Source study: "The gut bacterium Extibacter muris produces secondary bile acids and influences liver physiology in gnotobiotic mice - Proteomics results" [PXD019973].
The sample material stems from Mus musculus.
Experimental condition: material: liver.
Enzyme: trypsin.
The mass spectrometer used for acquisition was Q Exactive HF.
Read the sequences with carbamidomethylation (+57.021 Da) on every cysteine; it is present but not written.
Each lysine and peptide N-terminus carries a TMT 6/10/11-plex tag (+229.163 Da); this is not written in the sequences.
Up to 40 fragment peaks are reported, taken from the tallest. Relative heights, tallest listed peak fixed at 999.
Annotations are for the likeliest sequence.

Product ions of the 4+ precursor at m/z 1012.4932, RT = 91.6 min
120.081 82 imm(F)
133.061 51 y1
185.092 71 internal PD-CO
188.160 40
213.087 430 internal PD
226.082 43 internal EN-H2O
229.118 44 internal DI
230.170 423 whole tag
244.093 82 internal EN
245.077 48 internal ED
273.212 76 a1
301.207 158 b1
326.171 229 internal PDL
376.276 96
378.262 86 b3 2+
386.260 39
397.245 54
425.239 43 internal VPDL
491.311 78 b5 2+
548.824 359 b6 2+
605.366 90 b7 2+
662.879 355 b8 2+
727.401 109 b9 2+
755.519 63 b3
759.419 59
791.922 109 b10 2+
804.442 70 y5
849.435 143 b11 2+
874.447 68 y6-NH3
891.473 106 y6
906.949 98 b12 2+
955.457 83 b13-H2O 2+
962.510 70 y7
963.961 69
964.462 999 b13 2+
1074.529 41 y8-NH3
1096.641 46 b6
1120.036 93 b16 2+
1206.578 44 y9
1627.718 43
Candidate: APKPEDIDEEDDDVPDLVENFDEASKNEAN
Estimated probability: 98%
Modified residues: only the fixed ones
Molecular formula: C164[13C]12H271N38[15N]3O67
Theoretical neutral mass: 4045.9373 Da
Bond coverage: 17 of 29
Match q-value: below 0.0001
From protein: Transcription factor BTF3 homolog 4 (Btf3l4, Q9CQH7)
Taxon: Mus musculus
Neutral mass: 4045.944 Da